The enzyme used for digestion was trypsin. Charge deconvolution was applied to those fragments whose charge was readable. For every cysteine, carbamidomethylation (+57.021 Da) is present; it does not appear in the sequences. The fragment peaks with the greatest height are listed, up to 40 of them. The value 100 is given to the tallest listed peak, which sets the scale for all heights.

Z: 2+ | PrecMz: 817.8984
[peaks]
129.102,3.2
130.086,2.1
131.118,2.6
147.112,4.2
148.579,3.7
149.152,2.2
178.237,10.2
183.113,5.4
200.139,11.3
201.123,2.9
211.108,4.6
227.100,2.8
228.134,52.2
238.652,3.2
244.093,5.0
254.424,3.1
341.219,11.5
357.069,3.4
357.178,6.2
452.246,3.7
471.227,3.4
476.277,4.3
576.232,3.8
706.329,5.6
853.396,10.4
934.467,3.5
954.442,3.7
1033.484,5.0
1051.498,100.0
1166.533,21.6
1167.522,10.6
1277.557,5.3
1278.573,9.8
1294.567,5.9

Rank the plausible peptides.
INLQDPTFDDLSEK 99%

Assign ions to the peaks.
y(1)-H2O = 129.102 | y(1)-NH3 = 130.086 | y(1) = 147.112 | internal-LS-H2O = 183.113 | a(2) = 200.139 | internal-LS = 201.123 | b(2)-NH3 = 211.108 | b(2) = 228.134 | internal-QD = 244.093 | b(3) = 341.219 | internal-LQD = 357.178 | b(4)-NH3 = 452.246 | y(4) = 476.277 | internal-PTFDD = 576.232 | y(6) = 706.329 | y(7) = 853.396 | y(8) = 954.442 | y(9)-H2O = 1033.484 | y(9) = 1051.498 | y(10) = 1166.533 | y(11)-NH3 = 1277.557 | y(11) = 1294.567